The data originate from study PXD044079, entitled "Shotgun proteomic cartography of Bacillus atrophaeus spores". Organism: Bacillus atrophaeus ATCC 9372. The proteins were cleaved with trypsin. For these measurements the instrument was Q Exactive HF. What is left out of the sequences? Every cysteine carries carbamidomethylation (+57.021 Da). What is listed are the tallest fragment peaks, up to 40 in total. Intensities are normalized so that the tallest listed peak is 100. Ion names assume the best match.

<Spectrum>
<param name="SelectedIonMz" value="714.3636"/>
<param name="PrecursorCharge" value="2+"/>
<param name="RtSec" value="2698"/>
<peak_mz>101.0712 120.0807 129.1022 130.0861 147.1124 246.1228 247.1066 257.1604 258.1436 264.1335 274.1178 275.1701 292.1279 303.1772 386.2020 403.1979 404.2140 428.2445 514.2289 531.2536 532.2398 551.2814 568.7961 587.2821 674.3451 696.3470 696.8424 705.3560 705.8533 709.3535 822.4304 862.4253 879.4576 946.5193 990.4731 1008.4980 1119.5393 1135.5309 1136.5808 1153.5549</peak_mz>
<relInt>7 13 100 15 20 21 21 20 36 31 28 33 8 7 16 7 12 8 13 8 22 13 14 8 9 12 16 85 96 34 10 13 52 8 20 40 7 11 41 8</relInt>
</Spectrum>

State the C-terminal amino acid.
K, that is, lysine.

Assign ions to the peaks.
| m/z | ion |
|---|---|
| 147.1124 | y1 +K |
| 275.1701 | y2 +Q |
| 404.2140 | y3 +E |
| 551.2814 | y4 +F |
| 709.3535 | y6 +GT |
| 822.4304 | y7 +L |
| 879.4576 | y8 +G |
| 1008.4980 | y9 +E |
| 1136.5808 | y10 +K |
| 568.7961 | y10++ |
| 292.1279 | b2 +QY |
| 1153.5549 | b10 |
| 129.1022 | y1-H2O |
| 130.0861 | y1-NH3 |
| 257.1604 | y2-H2O |
| 258.1436 | y2-NH3 |
| 386.2020 | y3-H2O |
| 862.4253 | y8-NH3 |
| 990.4731 | y9-H2O |
| 274.1178 | b2-H2O |
| 403.1979 | b3-NH3 |
| 531.2536 | b4-H2O |
| 532.2398 | b4-NH3 |
| 1135.5309 | b10-H2O |
| 101.0712 | a1 |
| 264.1335 | a2 |
| 705.3560 | precursor-H2O++ |
| 705.8533 | precursor-NH3++ |
| 120.0807 | imm(F) |

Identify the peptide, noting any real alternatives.
* QYKEGLGTFEQK, 99%

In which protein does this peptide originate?
Carboxymuconolactone decarboxylase-like domain-containing protein (BATR1942_14280, A0ABN3ZCR2), residues 16 to 27.

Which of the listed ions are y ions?
y1, y2, y3, y4, y6, y7, y8, y9 and y10.

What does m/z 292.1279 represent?
The m/z 292.1279 peak is b2, meaning the first 2 residues (QY), charge 1+.